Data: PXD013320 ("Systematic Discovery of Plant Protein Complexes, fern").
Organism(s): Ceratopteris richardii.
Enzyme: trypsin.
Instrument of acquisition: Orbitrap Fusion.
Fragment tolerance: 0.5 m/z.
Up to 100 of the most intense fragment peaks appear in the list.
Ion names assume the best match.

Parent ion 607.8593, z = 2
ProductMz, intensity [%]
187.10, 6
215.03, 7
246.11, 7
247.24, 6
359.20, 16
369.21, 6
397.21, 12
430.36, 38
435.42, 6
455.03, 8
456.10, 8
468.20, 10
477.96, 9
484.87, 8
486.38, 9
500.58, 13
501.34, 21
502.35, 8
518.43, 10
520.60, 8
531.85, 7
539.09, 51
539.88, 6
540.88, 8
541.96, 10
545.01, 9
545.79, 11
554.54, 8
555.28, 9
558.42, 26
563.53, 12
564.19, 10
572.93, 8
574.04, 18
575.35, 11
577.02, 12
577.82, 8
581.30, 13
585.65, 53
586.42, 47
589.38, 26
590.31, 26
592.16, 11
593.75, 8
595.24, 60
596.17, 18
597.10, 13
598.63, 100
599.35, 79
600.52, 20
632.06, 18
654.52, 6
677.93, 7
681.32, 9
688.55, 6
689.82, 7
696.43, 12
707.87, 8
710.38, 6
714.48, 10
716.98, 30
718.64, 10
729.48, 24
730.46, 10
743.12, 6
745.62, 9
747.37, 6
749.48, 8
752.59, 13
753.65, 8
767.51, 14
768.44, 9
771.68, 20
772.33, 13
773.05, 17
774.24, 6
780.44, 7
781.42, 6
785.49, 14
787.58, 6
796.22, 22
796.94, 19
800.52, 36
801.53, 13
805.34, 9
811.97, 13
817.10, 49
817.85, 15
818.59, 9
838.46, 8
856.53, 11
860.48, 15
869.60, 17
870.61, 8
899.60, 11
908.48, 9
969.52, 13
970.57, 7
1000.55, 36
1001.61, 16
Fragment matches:
| m/z | ion |
|---|---|
| 187.10 | a2 |
| 246.11 | y2 |
| 359.20 | y3 |
| 397.21 | b4-H2O |
| 430.36 | y4 |
| 486.38 | b5 |
| 501.34 | y5 |
| 502.35 | y5 iso1 |
| 598.63 | precursor-H2O 2+ |
| 696.43 | b7-H2O |
| 714.48 | b7 |
| 729.48 | y7 |
| 730.46 | y7 iso1 |
| 767.51 | b8-H2O |
| 785.49 | b8 |
| 800.52 | y8 |
| 801.53 | y8 iso1 |
| 838.46 | b9-H2O |
| 856.53 | b9 |
| 899.60 | y9 |
| 969.52 | b10 |
| 970.57 | b10 iso1 |
| 1000.55 | y10 |
| 1001.61 | y10 iso1 |
Sequence: TLTVAQ[Deamidated]VAAIAR
Estimated probability: 99%
Modifications: deamidation on Q6 | Calculated monoisotopic mass: 1213.7030 Da | Error: +0.8 ppm | Intensity explained: 29% | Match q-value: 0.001 | Observed mass: 1213.704 Da | Residues the ladder does not order: T1-L2, Q6-V7, A11-R12